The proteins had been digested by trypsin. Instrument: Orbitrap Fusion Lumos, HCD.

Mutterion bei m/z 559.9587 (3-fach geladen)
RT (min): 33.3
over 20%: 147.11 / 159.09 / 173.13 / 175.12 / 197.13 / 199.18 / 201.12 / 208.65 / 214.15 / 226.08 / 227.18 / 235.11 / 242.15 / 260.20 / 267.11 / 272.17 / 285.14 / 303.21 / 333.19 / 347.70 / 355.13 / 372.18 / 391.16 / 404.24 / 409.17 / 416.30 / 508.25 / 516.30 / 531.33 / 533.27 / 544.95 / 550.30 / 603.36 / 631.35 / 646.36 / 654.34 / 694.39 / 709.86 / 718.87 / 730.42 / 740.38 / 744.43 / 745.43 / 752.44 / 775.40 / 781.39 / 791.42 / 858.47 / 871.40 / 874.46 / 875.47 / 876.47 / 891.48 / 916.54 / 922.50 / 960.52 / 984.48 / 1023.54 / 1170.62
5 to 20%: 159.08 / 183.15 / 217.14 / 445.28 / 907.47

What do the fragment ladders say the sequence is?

The precursor, m/z 559.9587 with charge state 3+, has neutral mass 1676.854 Da.

Beginning at water plus a proton (19.018), read the y ions from the C-terminus:
y1 175.12: +156.10 = R
y2 303.21: +128.09 = K
y3 416.30: +113.09 = L/I
y4 531.33: +115.03 = D
y5 694.39: +163.06 = Y
y7 922.50: +228.11 = a gap, perhaps D + L/I, or E + V, or M + P
y8 1023.54: +101.04 = T
y9 1170.62: +147.08 = F
The last y ion falls 507.24 short of MH+, which corresponds to residues left unassigned

b series read N-terminus first; origin at a proton (1.007):
b2 242.15: +241.14 = a gap, perhaps L/I + Q
b4 508.25: +266.10 = a gap, perhaps E + H
b? 871.40: +363.15 = residues left unassigned
b? 984.48: +113.08 = L/I

Between the cleavages of b 871.40 and y 922.50, by the precursor mass: 115.03 = D

So far the sequence reads <241.14><266.10>FTDLYDLKR, with masses in place of the unread parts. Any L could be I.

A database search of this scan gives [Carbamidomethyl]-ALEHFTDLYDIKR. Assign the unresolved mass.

241.14 = [Carbamidomethyl]-AL (calculated 241.143)
266.10 = EH (calculated 266.102)
The whole peptide comes to 1676.852 Da, against 1676.854 measured.

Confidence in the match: 0.85
Labelled peaks: y(1) (175.12), y(2) (303.21), y(3) (416.30), y(3)^2 (208.65), y(4) (531.33), y(5) (694.39), y(5)^2 (347.70), y(6)^2 (404.24), y(7) (922.50), y(8) (1023.54), y(9) (1170.62), y(10)^2 (654.34), y(11)^2 (718.87), y(12)^2 (775.40), b(2) (242.15), b(4) (508.25), b(7) (871.40), b(8) (984.48), y(11)-H2O^2 (709.86), a(2) (214.15)